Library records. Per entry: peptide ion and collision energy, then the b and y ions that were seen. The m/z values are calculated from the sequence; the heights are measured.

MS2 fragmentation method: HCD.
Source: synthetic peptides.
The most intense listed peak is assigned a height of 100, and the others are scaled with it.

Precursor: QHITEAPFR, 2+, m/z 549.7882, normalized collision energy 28
175.119	7	y1
266.125	19	b2
322.187	1	y2
379.209	13	b3
419.240	19	y3
485.759	23	y8^2+
490.277	33	y4
619.320	24	y5
680.336	2	b6
720.367	100	y6
833.452	90	y7

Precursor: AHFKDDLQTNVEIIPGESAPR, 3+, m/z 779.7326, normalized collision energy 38
175.119	12	y1
209.103	30	b2
272.172	8	y2
343.209	3	y3
356.172	11	b3
357.182	14	y7^2+
414.206	5	b7^2+
430.241	16	y4
478.235	3	b8^2+
528.759	3	b9^2+
559.283	5	y5
585.781	8	b10^2+
599.294	3	b5
616.305	18	y6
635.315	5	b11^2+
713.358	100	y7
826.442	20	y8
939.526	17	y9
955.463	9	b8
1056.511	5	b9
1068.568	19	y10
1167.637	3	y11
1170.554	3	b10
1269.622	2	b11
1281.680	3	y12
1398.665	3	b12

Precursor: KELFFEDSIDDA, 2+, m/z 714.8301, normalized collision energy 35
205.082	100	y2
258.145	30	b2
320.109	25	y3
371.229	47	b3
397.708	1	b6^2+
433.193	4	y4
455.221	2	b7^2+
498.737	8	b8^2+
518.297	54	b4
520.225	2	y5
555.279	1	b9^2+
665.366	40	b5
794.408	31	b6
909.435	36	b7
996.467	55	b8
1109.551	10	b9
1224.578	14	b10
1339.605	2	b11

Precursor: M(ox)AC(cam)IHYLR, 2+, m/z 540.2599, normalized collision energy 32
175.119	26	y1
219.080	20	b2
288.203	17	y2
294.666	14	y4^2+
351.208	4	y5^2+
379.110	30	b3
431.224	30	y6^2+
451.266	51	y3
466.742	17	y7^2+
492.194	4	b4
588.325	100	y4
629.253	8	b5
701.409	48	y5
792.317	4	b6
861.440	62	y6
905.401	2	b7
932.477	21	y7

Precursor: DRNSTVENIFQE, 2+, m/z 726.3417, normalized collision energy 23
148.060	7	y1
272.135	1	b2
276.119	45	y2
386.178	3	b3
401.688	2	b7^2+
423.187	52	y3
458.710	21	b8^2+
473.210	2	b4
515.252	43	b9^2+
536.271	4	y4
574.258	7	b5
588.786	16	b10^2+
650.314	4	y5
652.815	16	b11^2+
673.326	26	b6
779.357	5	y6
802.369	21	b7
878.425	2	y7
916.412	36	b8
1029.496	100	b9
1176.564	60	b10
1304.623	3	b11

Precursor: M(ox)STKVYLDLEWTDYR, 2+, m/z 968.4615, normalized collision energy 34
175.119	41	y1
235.075	25	b2
336.122	18	b3
338.182	100	y2
563.286	16	b5
740.336	18	y5
982.463	48	y7
1097.490	44	y8
1210.574	44	y9
1373.637	72	y10
1472.706	36	y11

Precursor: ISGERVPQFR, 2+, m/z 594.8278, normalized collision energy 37
175.119	64	y1
201.123	18	b2
258.145	3	b3
321.682	1	b6^2+
322.187	9	y2
387.187	4	b4
401.738	36	y6^2+
450.246	3	y3
466.259	3	y7^2+
494.770	12	y8^2+
538.286	19	y9^2+
543.289	30	b5
547.299	100	y4
642.357	17	b6
646.367	38	y5
867.468	23	b8
988.532	2	y8
1014.537	14	b9
1075.564	2	y9

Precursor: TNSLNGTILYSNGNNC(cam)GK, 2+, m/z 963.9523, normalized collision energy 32
216.098	45	b2
303.130	54	b3
364.165	22	y3
478.208	35	y4
649.272	36	y6
763.315	28	y7
850.347	73	y8
1013.411	100	y9
1126.495	67	y10
1239.579	43	y11
1397.648	28	y13
1511.691	25	y14

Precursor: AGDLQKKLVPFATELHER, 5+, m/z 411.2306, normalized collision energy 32
129.066	21	b2
175.119	49	y1
221.114	31	y3^2+
244.093	42	b3
277.656	33	y4^2+
304.162	40	y2
318.531	1	b9^3+
342.177	16	y5^2+
350.882	4	b10^3+
357.177	14	b4
367.189	48	y9^3+
392.701	81	y6^2+
400.212	2	y10^3+
428.220	81	y7^2+
441.220	100	y3
477.293	28	b9^2+
485.235	5	b5
501.754	28	y8^2+
525.819	8	b10^2+
550.280	29	y9^2+
554.305	81	y4
599.353	2	b11^2+
683.347	51	y5
741.425	4	b7
784.395	39	y6
854.509	3	b8
855.432	35	y7
953.578	1	b9
1002.500	15	y8
1099.553	2	y9

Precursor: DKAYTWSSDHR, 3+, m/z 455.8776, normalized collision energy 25
156.593	4	y2^2+
175.119	9	y1
244.129	12	b2
257.622	12	y4^2+
301.138	35	y5^2+
312.178	46	y2
315.166	6	b3
383.182	5	b6^2+
394.178	13	y6^2+
427.205	17	y3
444.702	19	y7^2+
478.230	14	b4
514.237	47	y4
526.233	24	y8^2+
561.752	54	y9^2+
579.277	36	b5
601.269	100	y5
765.357	11	b6
787.348	18	y6
888.396	11	y7

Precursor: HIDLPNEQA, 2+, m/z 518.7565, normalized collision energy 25
218.114	21	y2
251.150	6	b2
288.661	8	b5^2+
345.682	10	b6^2+
347.156	3	y3
366.177	8	b3
410.203	62	b7^2+
461.199	1	y4
474.233	5	b8^2+
479.261	100	b4
558.252	10	y5
576.314	9	b5
690.357	65	b6
819.400	55	b7
947.458	2	b8

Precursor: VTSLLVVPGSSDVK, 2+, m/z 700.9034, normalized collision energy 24
147.113	1	y1
201.123	10	b2
246.181	2	y2
288.155	4	b3
345.177	1	y7^2+
361.208	1	y3
394.711	1	y8^2+
401.239	13	b4
448.240	1	y4
500.787	1	y10^2+
514.324	27	b5
535.272	1	y5
557.329	1	y11^2+
592.294	3	y6
600.845	1	y12^2+
613.392	28	b6
651.369	1	y13^2+
689.346	100	y7
712.460	12	b7
788.415	60	y8
809.513	1	b8
887.483	71	y9
1000.567	30	y10
1113.651	4	y11
1200.683	9	y12
1254.694	1	b13
1301.731	1	y13

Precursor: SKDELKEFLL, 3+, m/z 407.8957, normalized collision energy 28
132.102	100	y1
166.084	3	b3^2+
216.134	20	b2
245.186	8	y2
331.161	6	b3
415.716	5	b7^2+
460.204	8	b4
489.251	10	b8^2+
573.288	10	b5
701.383	11	b6
830.425	10	b7
977.494	6	b8